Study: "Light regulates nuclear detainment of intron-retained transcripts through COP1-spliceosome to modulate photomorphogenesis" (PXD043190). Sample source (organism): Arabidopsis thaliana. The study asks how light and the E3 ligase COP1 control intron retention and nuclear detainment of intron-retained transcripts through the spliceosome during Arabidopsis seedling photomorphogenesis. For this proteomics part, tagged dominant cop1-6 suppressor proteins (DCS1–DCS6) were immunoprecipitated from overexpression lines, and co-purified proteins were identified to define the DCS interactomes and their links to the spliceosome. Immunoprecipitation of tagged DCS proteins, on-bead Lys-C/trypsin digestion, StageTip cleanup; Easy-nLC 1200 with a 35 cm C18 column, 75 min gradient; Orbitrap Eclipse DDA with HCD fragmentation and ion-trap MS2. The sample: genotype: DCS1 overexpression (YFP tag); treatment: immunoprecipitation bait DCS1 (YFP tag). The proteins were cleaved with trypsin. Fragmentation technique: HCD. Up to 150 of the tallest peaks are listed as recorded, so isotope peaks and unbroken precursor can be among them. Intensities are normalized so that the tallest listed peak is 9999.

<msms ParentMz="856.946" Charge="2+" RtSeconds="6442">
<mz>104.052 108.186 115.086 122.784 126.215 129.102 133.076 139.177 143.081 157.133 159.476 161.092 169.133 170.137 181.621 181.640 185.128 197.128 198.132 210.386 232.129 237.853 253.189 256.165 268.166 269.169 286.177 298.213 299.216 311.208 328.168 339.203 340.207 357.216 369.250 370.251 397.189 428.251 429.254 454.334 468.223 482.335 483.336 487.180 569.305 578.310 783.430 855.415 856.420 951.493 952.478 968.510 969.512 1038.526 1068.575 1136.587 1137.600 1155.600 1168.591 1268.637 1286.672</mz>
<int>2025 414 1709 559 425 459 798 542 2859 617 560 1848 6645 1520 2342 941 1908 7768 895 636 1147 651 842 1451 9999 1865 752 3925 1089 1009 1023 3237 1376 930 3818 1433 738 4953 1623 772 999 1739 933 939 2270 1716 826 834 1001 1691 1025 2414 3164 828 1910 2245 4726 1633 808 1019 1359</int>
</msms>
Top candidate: LALALGDENAVSMPVAAA
Est. probability: 0.99
Other contenders: none in contention
Formula: C74H125N19O25S
Calculated monoisotopic mass: 1711.8815 Da
Explained intensity: 55%
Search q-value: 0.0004
Observed mass: 1711.877 Da
Specificity: one end was not made by the enzyme
Order not fixed by the main ion series: L1-A2, G6-E8, N9-A10, V11-M13, P14-V15
Fragment annotation:
161.092  y2
232.129  y3
428.251  y5
185.128  b2
298.213  b3
369.250  b4
482.335  b5
783.430  b8
968.510  b10
143.081  y2-H2O
951.493  b10-NH3
1136.587  b12-H2O
1137.600  b12-NH3
1268.637  b13-NH3
157.133  a2
256.165  internal ALA
268.166  internal PVA
328.168  internal MPV
339.203  internal PVAA
104.052  imm. M
269.169  internal PVA iso1
299.216  b3 iso1
340.207  internal PVAA iso1
370.251  b4 iso1
429.254  y5 iso1
483.336  b5 iso1